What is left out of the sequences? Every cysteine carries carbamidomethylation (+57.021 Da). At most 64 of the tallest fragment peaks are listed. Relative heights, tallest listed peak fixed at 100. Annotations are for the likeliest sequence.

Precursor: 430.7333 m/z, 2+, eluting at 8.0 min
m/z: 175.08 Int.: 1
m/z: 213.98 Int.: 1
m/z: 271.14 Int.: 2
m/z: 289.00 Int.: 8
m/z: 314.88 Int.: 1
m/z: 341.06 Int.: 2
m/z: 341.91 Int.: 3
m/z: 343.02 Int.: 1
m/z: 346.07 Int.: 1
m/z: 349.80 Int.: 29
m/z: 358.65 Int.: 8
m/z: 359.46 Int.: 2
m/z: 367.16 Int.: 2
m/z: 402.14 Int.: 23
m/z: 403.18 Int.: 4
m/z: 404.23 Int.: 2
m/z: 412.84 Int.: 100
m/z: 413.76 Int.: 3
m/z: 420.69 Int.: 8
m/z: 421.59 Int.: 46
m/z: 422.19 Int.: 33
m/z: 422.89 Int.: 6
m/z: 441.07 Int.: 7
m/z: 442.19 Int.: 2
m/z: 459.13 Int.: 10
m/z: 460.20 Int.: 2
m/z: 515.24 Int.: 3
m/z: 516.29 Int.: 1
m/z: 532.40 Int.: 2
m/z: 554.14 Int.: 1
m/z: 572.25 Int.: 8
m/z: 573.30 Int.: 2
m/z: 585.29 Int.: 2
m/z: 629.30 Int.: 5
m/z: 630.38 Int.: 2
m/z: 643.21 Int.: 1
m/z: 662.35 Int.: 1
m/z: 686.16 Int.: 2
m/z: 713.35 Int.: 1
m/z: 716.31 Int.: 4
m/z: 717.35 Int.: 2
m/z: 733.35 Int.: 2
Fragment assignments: 421.59 (parent-H2O++), 349.80 (y7-H2O++), 402.14 (y3), 459.13 (b6), 572.25 (y5 or b7), 358.65 (y7++), 441.07 (b6-H2O), 629.30 (y6), 403.18 (y3 iso1), 716.31 (y7), 515.24 (y4), 717.35 (y7 iso1), 630.38 (y6 iso1), 460.20 (b6 iso1), 442.19 (b6-H2O iso1)
Proposed sequence: GSSGGIINR
Probability correct: 0.99
Molecular formula: C34H61N13O13
Explained intensity: 44%
Backbone bonds with an ion: 4 of 8
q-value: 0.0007
Measured neutral mass: 859.452 Da
Order taken from the database: G1-S2, I7-R9

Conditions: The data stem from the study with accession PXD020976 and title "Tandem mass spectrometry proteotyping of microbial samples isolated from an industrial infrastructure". Microbial isolates from water of two industrial radionuclide storage pools were cultured and identified by tandem mass spectrometry proteotyping (phylopeptidomics). Each isolate proteome was analysed to determine its taxonomy, with no experimental comparison between conditions. The proteins had been digested by trypsin. The peptides were measured on LTQ Orbitrap. The fragment scans are low resolution (about ±0.5 m/z).